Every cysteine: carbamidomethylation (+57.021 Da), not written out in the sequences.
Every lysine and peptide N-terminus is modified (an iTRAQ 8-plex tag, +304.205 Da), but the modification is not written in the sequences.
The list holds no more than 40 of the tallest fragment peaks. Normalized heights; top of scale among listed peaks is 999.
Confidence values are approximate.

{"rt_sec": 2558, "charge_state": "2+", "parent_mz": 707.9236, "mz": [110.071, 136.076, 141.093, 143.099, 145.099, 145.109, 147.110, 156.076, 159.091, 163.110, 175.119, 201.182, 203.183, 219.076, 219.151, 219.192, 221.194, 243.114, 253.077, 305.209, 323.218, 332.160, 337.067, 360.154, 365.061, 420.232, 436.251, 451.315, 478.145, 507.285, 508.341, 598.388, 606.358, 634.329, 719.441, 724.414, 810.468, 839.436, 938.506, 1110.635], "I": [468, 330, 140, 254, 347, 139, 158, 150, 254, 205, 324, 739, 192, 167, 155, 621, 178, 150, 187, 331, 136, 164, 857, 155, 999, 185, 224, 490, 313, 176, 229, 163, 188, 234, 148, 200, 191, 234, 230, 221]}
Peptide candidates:
1. MAVLMNK, highly likely, 90%
Mods: only the fixed ones; Theoretical neutral mass: 1413.8297 Da; Explained intensity: 14%; Bond coverage: 5 of 6; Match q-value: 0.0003; Precursor neutral mass: 1413.833 Da
Fragment ions:
y1: 451.315
cleaved tag: 305.209
b1: 436.251
b3: 606.358
b2: 507.285
b4: 719.441

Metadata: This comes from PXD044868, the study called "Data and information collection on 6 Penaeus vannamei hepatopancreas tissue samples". Species: Penaeus vannamei. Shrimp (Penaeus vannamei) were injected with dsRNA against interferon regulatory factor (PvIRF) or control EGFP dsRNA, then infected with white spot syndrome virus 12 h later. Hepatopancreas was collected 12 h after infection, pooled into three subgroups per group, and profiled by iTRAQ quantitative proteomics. Experimental condition: material: hepatopancreas; treatment: white spot syndrome virus infection; time: 12 h post infection. Protease for the digest: trypsin. The instrument used was Q Exactive HF.